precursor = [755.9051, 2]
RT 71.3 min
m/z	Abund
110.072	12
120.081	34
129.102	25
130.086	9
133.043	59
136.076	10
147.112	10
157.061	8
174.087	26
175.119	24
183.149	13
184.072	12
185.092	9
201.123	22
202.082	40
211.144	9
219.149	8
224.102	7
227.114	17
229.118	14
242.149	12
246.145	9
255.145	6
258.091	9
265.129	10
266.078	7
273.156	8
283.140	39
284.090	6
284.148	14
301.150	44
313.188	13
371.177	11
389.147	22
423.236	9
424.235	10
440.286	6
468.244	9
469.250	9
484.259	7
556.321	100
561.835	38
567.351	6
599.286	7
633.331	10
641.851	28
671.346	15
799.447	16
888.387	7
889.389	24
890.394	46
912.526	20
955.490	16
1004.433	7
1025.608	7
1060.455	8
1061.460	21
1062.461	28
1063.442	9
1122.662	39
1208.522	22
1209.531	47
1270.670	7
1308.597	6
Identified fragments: y1 at 175.119, y5 at 556.321, y6 at 671.346, y7 at 799.447, y8 at 912.526, y9 at 1025.608, y10 at 1122.662, y10 2+ at 561.835, y11 2+ at 641.851, b2 at 229.118, b3 at 389.147, b5 at 599.286, b8 at 955.490, y11-NH3 2+ at 633.331, a2 at 201.123, internal PNA at 283.140, internal IC(+57.02)P at 371.177, internal IC(+57.02)PI at 484.259, internal PILKD at 567.351, imm(C(cam)) at 133.043
Top hit: DIC(+57.02)PILKDPNAVR (0.99)
Share of listed intensity explained: 43% | Backbone bonds with an ion: 8 of 12 | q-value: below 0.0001 | Protein match: Adenine phosphoribosyltransferase (NEMVEDRAFT_v1g193324, A7STC7) | Residues whose order the peaks leave open: D1-I2, P9-V12

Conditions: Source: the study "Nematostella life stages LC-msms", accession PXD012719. Sample species: Nematostella vectensis. The study compares proteomes, especially toxin abundances, across life stages of the sea anemone Nematostella vectensis. Unfertilized eggs (4 replicates) were re-run separately from other stages to avoid carry-over of abundant adult toxins, and one adult female sample was re-run for comparability with the earlier dataset. Digested with trypsin. The fragmentation method was HCD, and the measurements were made on Q Exactive.